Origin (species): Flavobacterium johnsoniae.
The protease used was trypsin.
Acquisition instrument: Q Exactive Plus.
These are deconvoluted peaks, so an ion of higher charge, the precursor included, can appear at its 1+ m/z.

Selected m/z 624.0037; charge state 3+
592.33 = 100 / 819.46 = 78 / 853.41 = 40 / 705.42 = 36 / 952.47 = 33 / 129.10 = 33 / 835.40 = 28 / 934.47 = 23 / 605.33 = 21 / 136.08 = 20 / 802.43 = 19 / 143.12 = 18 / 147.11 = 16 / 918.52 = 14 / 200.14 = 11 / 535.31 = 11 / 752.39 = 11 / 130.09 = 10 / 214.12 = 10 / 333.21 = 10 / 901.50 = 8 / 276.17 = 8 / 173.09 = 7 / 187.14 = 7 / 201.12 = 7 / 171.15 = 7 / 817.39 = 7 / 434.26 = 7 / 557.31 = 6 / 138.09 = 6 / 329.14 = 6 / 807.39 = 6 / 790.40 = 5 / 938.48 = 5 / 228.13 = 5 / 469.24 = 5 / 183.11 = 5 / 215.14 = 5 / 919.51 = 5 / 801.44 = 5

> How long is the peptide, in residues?
Number of residues: 17.

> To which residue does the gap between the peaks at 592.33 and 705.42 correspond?
The step is 113.09; leucine or isoleucine (L/I) has residue mass 113.08 and matches it.

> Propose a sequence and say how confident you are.
EAFKFTEVVNLGTTSVK - 99%

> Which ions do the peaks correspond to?
- y1-H2O, 129.10
- y1-NH3, 130.09
- y1, 147.11
- a2, 173.09
- internal-NL-CO, 200.14
- internal-VN, 214.12
- internal-NL, 228.13
- internal-FK, 276.17
- y3, 333.21
- y4, 434.26
- y5, 535.31
- y15^3, 557.31
- y6, 592.33
- y7, 705.42
- y8-H2O, 801.44
- y8-NH3, 802.43
- y8, 819.46
- b7-H2O, 835.40
- b7, 853.41
- y9-NH3, 901.50
- y9, 918.52
- b8-H2O, 934.47
- b8, 952.47